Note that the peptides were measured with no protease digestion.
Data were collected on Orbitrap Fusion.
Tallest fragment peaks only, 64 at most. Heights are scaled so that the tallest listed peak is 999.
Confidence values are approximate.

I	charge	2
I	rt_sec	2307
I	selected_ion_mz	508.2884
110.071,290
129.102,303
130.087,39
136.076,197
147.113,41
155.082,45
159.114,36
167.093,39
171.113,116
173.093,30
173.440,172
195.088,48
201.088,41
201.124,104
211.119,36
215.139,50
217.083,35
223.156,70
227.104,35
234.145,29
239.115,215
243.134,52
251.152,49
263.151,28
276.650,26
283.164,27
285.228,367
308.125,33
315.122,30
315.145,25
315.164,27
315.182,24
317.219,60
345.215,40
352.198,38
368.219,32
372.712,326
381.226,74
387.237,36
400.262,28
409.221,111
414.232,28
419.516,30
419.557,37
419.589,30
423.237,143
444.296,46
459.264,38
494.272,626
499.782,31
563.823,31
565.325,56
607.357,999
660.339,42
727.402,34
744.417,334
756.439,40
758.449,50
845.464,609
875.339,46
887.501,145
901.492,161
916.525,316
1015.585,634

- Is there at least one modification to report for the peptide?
  Modifications to report: none.

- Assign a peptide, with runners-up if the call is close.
  1) AVTHIGRVY [99%]

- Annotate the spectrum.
  494.272: y4
607.357: y5
744.417: y6
372.712: y6++
845.464: y7
423.237: y7++
171.113: b2
409.221: b4
368.219: b7++
414.232: y7-H2O++
381.226: a4
201.124: int(VT)
211.119: int(TH-CO)
223.156: int(HI-CO)
239.115: int(TH)
251.152: int(HI)
352.198: int(THI)
110.071: immonium H
136.076: immonium Y

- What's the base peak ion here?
  At m/z 607.357 the ion is y5, which denotes the last 5 residues (IGRVY), charge 1+.

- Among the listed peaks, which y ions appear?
  y4, y5, y6 and y7.

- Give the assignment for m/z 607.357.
  mz=607.357; ion=y5; description=the last 5 residues (IGRVY), charge 1+

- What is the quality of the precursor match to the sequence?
  The theoretical m/z is 508.2878, which gives an error of +1.2 ppm.